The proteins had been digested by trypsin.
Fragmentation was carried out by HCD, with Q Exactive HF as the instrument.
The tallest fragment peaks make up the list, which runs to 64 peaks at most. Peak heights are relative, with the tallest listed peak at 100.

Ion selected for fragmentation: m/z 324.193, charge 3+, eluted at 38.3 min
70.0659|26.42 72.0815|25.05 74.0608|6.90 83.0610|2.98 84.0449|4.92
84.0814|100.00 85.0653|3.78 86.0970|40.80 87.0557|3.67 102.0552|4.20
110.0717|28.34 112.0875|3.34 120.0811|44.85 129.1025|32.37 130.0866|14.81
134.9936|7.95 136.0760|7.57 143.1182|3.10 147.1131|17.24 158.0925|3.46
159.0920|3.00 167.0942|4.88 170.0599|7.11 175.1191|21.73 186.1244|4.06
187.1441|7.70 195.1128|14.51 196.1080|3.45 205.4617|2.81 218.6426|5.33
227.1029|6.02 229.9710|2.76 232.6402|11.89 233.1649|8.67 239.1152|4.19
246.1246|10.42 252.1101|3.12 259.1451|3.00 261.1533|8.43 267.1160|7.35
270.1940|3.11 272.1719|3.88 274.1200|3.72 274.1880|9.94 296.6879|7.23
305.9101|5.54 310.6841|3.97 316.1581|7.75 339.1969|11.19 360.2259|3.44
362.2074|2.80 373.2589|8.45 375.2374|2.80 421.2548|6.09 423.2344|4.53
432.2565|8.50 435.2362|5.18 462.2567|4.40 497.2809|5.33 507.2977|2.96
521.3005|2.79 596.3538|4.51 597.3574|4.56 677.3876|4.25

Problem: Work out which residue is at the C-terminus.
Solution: K = lysine.

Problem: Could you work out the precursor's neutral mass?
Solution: Neutral mass = 3 × (m/z − 1.00728) = 969.557 Da.

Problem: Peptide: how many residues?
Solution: 8 residues.

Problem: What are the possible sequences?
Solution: RIH[Carbamidomethyl]GVGFK [85%]

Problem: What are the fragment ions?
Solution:
72.0815: immonium V
74.0608: y1 2+
84.0814: immonium K-NH3
86.0970: immonium L/I
110.0717: immonium H
112.0875: immonium R-NH3
120.0811: immonium F
129.1025: y1-H2O
130.0866: y1-NH3
147.1131: y1
232.6402: b3 2+
261.1533: b4 2+
270.1940: b2
310.6841: b5 2+
339.1969: b6 2+
507.2977: y5
521.3005: b4
677.3876: b6

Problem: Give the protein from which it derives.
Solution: Large ribosomal subunit protein eL31 (RPL31, P62899), residues 32 to 39.